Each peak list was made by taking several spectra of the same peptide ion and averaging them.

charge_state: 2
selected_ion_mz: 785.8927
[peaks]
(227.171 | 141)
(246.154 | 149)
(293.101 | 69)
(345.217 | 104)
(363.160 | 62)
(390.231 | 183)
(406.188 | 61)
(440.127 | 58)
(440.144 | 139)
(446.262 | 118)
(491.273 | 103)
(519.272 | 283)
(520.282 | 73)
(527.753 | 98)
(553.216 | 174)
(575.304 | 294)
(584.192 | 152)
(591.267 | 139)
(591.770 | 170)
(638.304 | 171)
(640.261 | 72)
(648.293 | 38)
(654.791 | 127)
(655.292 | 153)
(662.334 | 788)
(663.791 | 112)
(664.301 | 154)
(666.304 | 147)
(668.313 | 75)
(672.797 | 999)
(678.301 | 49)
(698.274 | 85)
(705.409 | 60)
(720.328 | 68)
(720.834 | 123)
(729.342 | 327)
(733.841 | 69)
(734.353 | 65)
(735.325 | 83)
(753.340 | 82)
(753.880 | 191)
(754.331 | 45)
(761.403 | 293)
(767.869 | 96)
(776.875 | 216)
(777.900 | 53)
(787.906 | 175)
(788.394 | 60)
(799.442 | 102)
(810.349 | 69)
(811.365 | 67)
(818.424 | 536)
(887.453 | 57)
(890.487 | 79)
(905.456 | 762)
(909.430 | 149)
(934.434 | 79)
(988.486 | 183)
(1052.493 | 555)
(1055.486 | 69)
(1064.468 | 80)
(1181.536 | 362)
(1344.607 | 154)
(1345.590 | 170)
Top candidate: ILYEM[Oxidation]SGVSETVAR (confidence 0.99)
PTMs: oxidation on M5; Elemental formula: C67H111N17O24S; Theoretical neutral mass: 1569.7709 Da; Share of listed intensity explained: 82%; Order not shown by the fragments: A13-R14
Peaks accounted for:
y2: 246.154
y3: 345.217
y4: 446.262
y5: 575.304
y6: 662.334
y7: 761.403
y8: 818.424
y9: 905.456
y10: 1052.493
y11: 1181.536
y11++: 591.267
y12: 1344.607
y12++: 672.797
y13++: 729.342
b2: 227.171
b3: 390.231
b4: 519.272
b5: 666.304
b6: 753.340
b7: 810.349
b8: 909.430
y9-H2O: 887.453
y10-CH4SO: 988.486
y12-H2O++: 663.791
y12-NH3++: 664.301
y13-H2O++: 720.328
y13-NH3++: 720.834
b5-H2O: 648.293
b6-H2O: 735.325
a4: 491.273
a5: 638.304
prec-CH4SO++: 753.880
prec-H2O++: 776.875
LYE internal: 406.188
YEM[Oxidation] internal: 440.144
LYEM[Oxidation] internal: 553.216
b4 M+1: 520.282
y11++ M+1: 591.770
b6 M+1: 754.331
b7 M+1: 811.365
y12 M+1: 1345.590

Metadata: The sample material stems from Zea mays. Frag. method: CID.